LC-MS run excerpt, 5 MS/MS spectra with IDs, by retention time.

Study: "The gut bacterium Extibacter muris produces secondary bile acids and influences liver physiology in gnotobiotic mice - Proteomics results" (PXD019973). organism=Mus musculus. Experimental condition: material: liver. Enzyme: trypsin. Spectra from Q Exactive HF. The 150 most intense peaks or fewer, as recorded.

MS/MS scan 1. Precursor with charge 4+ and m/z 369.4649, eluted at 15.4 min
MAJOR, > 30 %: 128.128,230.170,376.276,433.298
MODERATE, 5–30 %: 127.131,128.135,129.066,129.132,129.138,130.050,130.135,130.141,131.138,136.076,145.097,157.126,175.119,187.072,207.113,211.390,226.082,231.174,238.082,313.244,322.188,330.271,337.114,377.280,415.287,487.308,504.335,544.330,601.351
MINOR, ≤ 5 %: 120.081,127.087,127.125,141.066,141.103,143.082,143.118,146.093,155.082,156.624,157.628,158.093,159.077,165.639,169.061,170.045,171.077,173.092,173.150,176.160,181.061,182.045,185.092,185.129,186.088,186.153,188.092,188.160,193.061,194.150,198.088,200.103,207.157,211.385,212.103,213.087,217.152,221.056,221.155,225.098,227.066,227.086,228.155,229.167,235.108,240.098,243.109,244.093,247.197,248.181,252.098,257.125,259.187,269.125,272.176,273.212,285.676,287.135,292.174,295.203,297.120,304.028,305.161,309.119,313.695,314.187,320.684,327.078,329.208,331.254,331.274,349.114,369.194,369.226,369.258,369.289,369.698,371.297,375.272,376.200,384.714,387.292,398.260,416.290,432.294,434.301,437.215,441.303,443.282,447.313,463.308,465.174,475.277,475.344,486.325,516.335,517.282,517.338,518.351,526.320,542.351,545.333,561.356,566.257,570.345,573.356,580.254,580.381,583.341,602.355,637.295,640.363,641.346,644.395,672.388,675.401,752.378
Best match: K[TMT6plex]GEGAQNQGK[TMT6plex], probability 0.90
Matched intensity: 61%
Bond coverage: 8 of 9
Species: Mus musculus
Labelled peaks: y1 = 376.276, y2 = 433.298, y2^2+ = 217.152, y3 = 561.356, y4 = 675.401, b2 = 415.287, b3 = 544.330, b4 = 601.351, b5 = 672.388, b2-NH3 = 398.260, b3-H2O = 526.320, b4-H2O = 583.341, b4-H2O^2+ = 292.174, a1 = 330.271, a2 = 387.292, a3 = 516.335, a4 = 573.356, a5 = 644.395, internal GEG-H2O = 226.082, internal GEG = 244.093, internal GAQ = 257.125, intact tag = 230.170, tag reporter = 127.125, tag reporter = 127.131, tag reporter = 128.128, tag reporter = 128.135, tag reporter = 129.132, tag reporter = 129.138, tag reporter = 130.135, tag reporter = 130.141, tag reporter = 131.138, internal GEG-H2O M+1 = 227.086, intact tag M+1 = 231.174, a1 M+1 = 331.274, y1 M+1 = 377.280, b2 M+1 = 416.290, y2 M+1 = 434.301, a3 M+1 = 517.338, b3 M+1 = 545.333, b4 M+1 = 602.355

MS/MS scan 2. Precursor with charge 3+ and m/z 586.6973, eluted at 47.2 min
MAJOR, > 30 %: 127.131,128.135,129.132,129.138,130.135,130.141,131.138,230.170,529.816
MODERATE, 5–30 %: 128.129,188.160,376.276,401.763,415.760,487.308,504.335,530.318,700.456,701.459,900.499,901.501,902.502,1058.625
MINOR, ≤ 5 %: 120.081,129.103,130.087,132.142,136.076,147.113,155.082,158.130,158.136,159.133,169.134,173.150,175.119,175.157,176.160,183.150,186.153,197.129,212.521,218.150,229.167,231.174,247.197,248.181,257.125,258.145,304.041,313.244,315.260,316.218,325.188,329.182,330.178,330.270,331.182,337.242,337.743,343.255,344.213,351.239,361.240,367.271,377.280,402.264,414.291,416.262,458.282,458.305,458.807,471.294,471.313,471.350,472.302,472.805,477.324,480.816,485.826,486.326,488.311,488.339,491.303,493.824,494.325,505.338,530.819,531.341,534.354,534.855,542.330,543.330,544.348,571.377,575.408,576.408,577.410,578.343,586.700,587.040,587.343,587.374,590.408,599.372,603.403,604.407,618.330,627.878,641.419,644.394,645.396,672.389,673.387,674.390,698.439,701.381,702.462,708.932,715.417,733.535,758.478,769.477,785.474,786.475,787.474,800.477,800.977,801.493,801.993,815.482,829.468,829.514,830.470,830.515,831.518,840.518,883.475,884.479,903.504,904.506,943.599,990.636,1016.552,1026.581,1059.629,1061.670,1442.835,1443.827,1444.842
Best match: [TMT6plex]-NK[TMT6plex]ELDPVQK[TMT6plex], probability 0.99
Matched intensity: 76%
Bond coverage: 8 of 8
Labelled peaks: y1 = 376.276, y2 = 504.335, y3 = 603.403, y4 = 700.456, y5 = 815.482, b1 = 344.213, b2^2+ = 351.239, b3 = 830.515, b3^2+ = 415.760, b4 = 943.599, b4^2+ = 472.302, b5 = 1058.625, b5^2+ = 529.816, b6^2+ = 578.343, b7^2+ = 627.878, y2-H2O = 486.326, y2-NH3 = 487.308, a1 = 316.218, prec^3+ = 586.700, internal PVQ = 325.188, internal K[TMT6plex]ELD = 715.417, intact tag = 230.170, tag reporter = 127.131, tag reporter = 128.129, tag reporter = 128.135, tag reporter = 129.132, tag reporter = 129.138, tag reporter = 130.135, tag reporter = 130.141, tag reporter = 131.138, tag reporter M+1 = 132.142, intact tag M+1 = 231.174, y1 M+1 = 377.280, b3^2+ M+1 = 416.262, b4^2+ M+1 = 472.805, y2-NH3 M+1 = 488.311, y2 M+1 = 505.338, b5^2+ M+1 = 530.318, b5^2+ M+2 = 530.819, y3 M+1 = 604.407, y4 M+1 = 701.459, y4 M+2 = 702.462, b3 M+1 = 831.518, b5 M+1 = 1059.629

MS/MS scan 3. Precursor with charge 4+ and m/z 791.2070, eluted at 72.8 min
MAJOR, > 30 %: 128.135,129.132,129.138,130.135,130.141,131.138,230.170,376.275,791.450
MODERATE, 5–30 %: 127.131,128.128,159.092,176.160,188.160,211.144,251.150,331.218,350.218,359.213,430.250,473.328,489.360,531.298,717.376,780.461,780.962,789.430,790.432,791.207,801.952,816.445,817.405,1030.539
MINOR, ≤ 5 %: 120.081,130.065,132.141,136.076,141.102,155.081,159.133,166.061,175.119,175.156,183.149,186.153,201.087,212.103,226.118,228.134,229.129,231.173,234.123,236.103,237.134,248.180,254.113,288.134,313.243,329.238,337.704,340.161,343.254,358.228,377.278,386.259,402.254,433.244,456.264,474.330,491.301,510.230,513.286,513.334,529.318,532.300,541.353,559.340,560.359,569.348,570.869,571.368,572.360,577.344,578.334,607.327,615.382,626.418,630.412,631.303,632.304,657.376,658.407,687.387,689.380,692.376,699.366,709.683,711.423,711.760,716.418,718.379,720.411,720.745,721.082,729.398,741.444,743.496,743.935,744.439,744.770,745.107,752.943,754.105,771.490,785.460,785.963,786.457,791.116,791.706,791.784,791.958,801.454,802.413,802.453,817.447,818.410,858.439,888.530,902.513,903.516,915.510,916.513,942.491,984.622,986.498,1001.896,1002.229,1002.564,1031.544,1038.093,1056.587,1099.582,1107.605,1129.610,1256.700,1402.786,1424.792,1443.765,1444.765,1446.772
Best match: [TMT6plex]-EATWVVDVK[TMT6plex]N[Deamidated]GK[TMT6plex]GSVLPNSDK[TMT6plex] as its M+1 isotope, probability 0.90
Matched intensity: 69%
Bond coverage: 16 of 20
Species: Mus musculus
Labelled peaks: y1 = 376.275, y2 = 491.301, y3 = 578.334, y4 = 692.376, y5 = 789.430, y6 = 902.513, y11^2+ = 780.461, b1 = 359.213, b2 = 430.250, b3 = 531.298, b4 = 717.376, b5 = 816.445, b6 = 915.510, b7 = 1030.539, b8 = 1129.610, b9^2+ = 743.935, b10^2+ = 801.454, b3-H2O = 513.286, b4-H2O = 699.366, a1 = 331.218, a2 = 402.254, a4 = 689.380, internal GK[TMT6plex]GS = 559.340, internal DVK[TMT6plex] = 572.360, internal DVK[TMT6plex]N[Deamidated] = 687.387, imm. W = 159.092, intact tag = 230.170, tag reporter = 127.131, tag reporter = 128.128, tag reporter = 128.135, tag reporter = 129.132, tag reporter = 129.138, tag reporter = 130.135, tag reporter = 130.141, tag reporter = 131.138, tag reporter M+1 = 132.141, intact tag M+1 = 231.173, y1 M+1 = 377.278, b3 M+1 = 532.300, b4 M+1 = 718.379, b9^2+ M+1 = 744.439, y11^2+ M+1 = 780.962, y5 M+1 = 790.432, b10^2+ M+1 = 801.952, b10^2+ M+2 = 802.453, b5 M+1 = 817.447, y6 M+1 = 903.516, b6 M+1 = 916.513, b7 M+1 = 1031.544

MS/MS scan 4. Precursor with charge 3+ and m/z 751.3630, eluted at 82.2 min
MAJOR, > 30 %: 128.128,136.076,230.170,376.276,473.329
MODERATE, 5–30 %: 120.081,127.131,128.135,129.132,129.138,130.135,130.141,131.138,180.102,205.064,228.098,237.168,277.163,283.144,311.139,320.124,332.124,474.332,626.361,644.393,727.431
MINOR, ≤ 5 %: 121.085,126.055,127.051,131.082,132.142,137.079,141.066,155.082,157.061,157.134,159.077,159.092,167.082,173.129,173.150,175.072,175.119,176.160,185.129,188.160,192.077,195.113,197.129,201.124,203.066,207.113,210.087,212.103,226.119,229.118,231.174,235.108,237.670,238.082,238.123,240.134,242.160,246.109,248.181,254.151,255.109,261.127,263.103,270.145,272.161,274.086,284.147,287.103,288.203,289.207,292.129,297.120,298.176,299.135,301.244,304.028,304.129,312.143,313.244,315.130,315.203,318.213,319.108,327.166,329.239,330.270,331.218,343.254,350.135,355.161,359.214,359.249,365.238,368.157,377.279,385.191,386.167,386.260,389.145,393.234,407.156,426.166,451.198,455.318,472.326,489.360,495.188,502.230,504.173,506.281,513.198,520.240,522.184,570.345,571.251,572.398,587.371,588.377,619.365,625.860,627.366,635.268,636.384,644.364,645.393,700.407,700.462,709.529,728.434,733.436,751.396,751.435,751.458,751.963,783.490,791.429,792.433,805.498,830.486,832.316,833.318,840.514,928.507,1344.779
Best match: YFDSFGDLSSASAIM[Oxidation]GNPK[TMT6plex], probability 0.90
Matched intensity: 80%
Bond coverage: 9 of 18
Labelled peaks: y1 = 376.276, y2 = 473.329, y2^2+ = 237.168, y3 = 587.371, y4 = 644.393, y5 = 791.429, b2 = 311.139, b3 = 426.166, b4 = 513.198, b7 = 832.316, y1-NH3 = 359.249, y2-H2O = 455.318, y3-NH3 = 570.345, y5-CH4SO = 727.431, y6-CH4SO = 840.514, b4-H2O = 495.188, a2 = 283.144, internal SA-CO = 131.082, internal SA-H2O = 141.066, internal SS-H2O = 157.061, internal AI-CO = 157.134, internal SA = 159.077, internal LS-CO = 173.129, internal SS = 175.072, internal AI = 185.129, internal LS = 201.124, internal DS = 203.066, internal M[Oxidation]G = 205.064, internal SF-CO = 207.113, internal NP = 212.103, internal SSA-H2O = 228.098, internal DL = 229.118, internal SF = 235.108, internal SSA = 246.109, internal SAI-H2O = 254.151, internal IM[Oxidation] = 261.127, internal FD = 263.103, internal SAI = 272.161, internal SFG = 292.129, internal M[Oxidation]GN = 319.108, internal FGD = 320.124, internal FDS-H2O = 332.124, internal FDS = 350.135, internal DSFG = 407.156, imm. F = 120.081, imm. Y = 136.076, intact tag = 230.170, tag reporter = 127.131, tag reporter = 128.128, tag reporter = 128.135, tag reporter = 129.132, tag reporter = 129.138, tag reporter = 130.135, tag reporter = 130.141, tag reporter = 131.138, imm. F M+1 = 121.085, tag reporter M+1 = 132.142, imm. Y M+1 = 137.079, intact tag M+1 = 231.174, y2^2+ M+1 = 237.670, a2 M+1 = 284.147, b2 M+1 = 312.143, y1 M+1 = 377.279, y2 M+1 = 474.332, y3 M+1 = 588.377, y4 M+1 = 645.393, y5-CH4SO M+1 = 728.434, y5 M+1 = 792.433, b7 M+1 = 833.318

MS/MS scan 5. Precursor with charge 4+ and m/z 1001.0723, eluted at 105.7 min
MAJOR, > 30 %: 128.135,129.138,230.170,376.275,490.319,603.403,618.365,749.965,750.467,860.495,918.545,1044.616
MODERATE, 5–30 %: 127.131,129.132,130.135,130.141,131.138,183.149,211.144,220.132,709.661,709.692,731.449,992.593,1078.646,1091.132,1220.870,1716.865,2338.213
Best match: [TMT6plex]-STSLLELAPK[TMT6plex]PTSSINTIDTAPLSSVDSLINK[TMT6plex] as its M+1 isotope, probability 0.85; alternatively something unlisted, probability 0.15
Matched intensity: 88%
Bond coverage: 10 of 31
Species: Mus musculus
Labelled peaks: y1 = 376.275, y2 = 490.319, y3 = 603.403, y6 = 918.545, b4 = 618.365, b5 = 731.449, b6 = 860.495, b8 = 1044.616, b10^2+ = 749.965, b15^2+ = 992.593, b17-H2O^2+ = 1091.132, internal PL-CO = 183.149, internal PL = 211.144, intact tag = 230.170, tag reporter = 127.131, tag reporter = 128.135, tag reporter = 129.132, tag reporter = 129.138, tag reporter = 130.135, tag reporter = 130.141, tag reporter = 131.138, b10^2+ M+1 = 750.467